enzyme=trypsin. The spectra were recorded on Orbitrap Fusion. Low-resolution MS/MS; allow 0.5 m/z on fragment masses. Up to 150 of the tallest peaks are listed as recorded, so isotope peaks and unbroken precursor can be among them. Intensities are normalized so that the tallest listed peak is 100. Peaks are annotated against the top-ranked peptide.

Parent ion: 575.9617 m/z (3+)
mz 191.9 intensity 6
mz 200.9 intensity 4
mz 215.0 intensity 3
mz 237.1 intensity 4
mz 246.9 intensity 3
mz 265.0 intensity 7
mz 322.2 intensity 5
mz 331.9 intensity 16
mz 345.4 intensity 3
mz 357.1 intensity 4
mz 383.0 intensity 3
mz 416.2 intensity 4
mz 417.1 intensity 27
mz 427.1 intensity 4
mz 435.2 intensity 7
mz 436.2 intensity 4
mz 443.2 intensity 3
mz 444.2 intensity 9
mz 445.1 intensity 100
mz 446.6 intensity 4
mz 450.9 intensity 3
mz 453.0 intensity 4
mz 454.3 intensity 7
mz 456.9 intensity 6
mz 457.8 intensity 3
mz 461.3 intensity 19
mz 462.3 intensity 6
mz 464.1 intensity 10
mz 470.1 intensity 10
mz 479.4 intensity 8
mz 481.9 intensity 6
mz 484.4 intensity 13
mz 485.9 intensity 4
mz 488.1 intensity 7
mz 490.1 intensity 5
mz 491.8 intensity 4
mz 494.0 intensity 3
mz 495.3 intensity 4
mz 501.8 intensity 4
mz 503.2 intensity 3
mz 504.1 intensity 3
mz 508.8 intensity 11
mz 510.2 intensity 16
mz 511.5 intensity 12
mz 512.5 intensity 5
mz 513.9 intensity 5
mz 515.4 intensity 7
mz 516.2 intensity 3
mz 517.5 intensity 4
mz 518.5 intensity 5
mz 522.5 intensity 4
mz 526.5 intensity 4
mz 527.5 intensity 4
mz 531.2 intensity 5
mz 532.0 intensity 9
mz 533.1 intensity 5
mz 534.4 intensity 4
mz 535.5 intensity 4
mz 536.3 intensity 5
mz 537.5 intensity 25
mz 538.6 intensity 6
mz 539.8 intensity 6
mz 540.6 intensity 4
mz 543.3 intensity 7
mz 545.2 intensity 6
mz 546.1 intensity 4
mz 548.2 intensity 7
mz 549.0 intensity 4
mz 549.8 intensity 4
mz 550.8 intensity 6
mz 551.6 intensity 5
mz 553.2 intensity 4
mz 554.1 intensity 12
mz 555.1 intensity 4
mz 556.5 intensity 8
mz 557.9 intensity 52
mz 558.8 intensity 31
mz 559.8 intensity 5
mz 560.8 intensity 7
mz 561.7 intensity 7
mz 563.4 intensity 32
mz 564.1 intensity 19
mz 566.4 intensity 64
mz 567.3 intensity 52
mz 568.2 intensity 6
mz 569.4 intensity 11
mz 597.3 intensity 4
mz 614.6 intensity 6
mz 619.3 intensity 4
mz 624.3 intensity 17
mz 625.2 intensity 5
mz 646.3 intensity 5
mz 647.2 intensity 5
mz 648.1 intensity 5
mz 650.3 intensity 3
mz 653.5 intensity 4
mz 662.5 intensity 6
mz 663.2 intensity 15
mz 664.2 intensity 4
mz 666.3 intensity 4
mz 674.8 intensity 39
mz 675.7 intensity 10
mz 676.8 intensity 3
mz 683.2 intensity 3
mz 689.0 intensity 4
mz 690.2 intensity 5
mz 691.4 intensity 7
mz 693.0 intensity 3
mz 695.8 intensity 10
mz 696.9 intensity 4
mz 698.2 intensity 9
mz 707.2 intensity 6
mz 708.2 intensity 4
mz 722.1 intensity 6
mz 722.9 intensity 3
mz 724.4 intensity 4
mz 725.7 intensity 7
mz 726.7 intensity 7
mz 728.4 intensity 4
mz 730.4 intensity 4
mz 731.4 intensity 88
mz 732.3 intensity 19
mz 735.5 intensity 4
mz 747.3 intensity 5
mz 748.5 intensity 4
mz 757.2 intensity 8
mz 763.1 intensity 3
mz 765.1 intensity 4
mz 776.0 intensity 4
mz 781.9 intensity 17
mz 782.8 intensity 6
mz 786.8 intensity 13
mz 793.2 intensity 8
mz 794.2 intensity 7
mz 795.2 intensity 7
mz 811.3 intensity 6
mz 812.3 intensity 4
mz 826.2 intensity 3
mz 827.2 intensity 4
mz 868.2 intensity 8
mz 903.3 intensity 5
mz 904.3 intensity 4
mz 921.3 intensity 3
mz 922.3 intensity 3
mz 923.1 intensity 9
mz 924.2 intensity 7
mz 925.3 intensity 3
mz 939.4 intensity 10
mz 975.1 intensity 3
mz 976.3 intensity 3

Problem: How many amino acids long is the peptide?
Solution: The peptide is 16 residues long.

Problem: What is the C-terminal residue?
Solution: Lysine [K].

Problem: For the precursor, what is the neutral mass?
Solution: The m/z less the proton mass (1.00728), all multiplied by 3, is 1724.863 Da.

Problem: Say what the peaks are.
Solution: 454.3 y4, 461.3 b4-H2O, 462.3 b4-H2O iso1, 510.2 y10++, 557.9 y11-H2O++, 566.4 a5 or y11++, 624.3 y12++, 674.8 y13++, 731.4 y14++

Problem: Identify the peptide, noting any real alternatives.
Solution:
1) YTLTDLPKPEGGSYGK, confident, 99%